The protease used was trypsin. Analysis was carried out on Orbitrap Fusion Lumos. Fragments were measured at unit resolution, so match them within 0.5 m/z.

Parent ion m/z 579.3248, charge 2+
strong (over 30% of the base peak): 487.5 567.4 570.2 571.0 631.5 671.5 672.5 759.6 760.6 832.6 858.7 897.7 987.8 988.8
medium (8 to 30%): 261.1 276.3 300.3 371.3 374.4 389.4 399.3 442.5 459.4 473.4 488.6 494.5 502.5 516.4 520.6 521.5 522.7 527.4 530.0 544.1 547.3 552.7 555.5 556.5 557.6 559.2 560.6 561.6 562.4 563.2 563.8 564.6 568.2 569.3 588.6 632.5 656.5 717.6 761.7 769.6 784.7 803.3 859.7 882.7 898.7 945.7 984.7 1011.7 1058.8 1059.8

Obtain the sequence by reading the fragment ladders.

The precursor sits at m/z 579.3248 with charge 2+, so the neutral mass is 1156.635 Da.

y series, C-terminal end first, starting from the mass of water plus a proton (19.018):
y2 276.3: +257.3 = possibly A + W, or E + K/Q, or R + T
y3 389.4: +113.1 = L/I
y4 502.5: +113.1 = L/I
y5 631.5: +129.0 = E
y6 759.6: +128.1 = K/Q
y7 858.7: +99.1 = V
y8 987.8: +129.1 = E
y9 1058.8: +71.0 = A
From the final y ion to the whole peptide (MH+): 98.8 = V

The b-ion series, read from the N-terminus, with a start of 1.007 (one proton):
b? 300.3: +299.3 = possibly L/I + W
b? 399.3: +99.0 = V
b? 527.4: +128.1 = K/Q
b? 656.5: +129.1 = E
b? 769.6: +113.1 = L/I
b? 882.7: +113.1 = L/I
b? 1011.7: +129.0 = E
The whole peptide (MH+ - H2O) lies 127.9 above the last b ion, matching K/Q

The peptide in the match is VAEVQEIIEK, at 1156.634 Da by calculation. Note that the steps do not separate L from I or K from Q.

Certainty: 99%
Peak assignments: 987.8 is y8; 759.6 is y6; 570.2 is precursor-H2O^2; 858.7 is y7; 760.6 is y6+i; 988.8 is y8+i; 631.5 is y5; 859.7 is y7+i; 882.7 is b8; 300.3 is b3; 399.3 is b4; 530.0 is y9^2; 769.6 is b7; 389.4 is y3; 1011.7 is b9; 494.5 is y8^2; 527.4 is b5; 1058.8 is y9; 502.5 is y4; 632.5 is y5+i; 656.5 is b6; 276.3 is y2; 371.3 is a4 or y3-H2O; 1059.8 is y9+i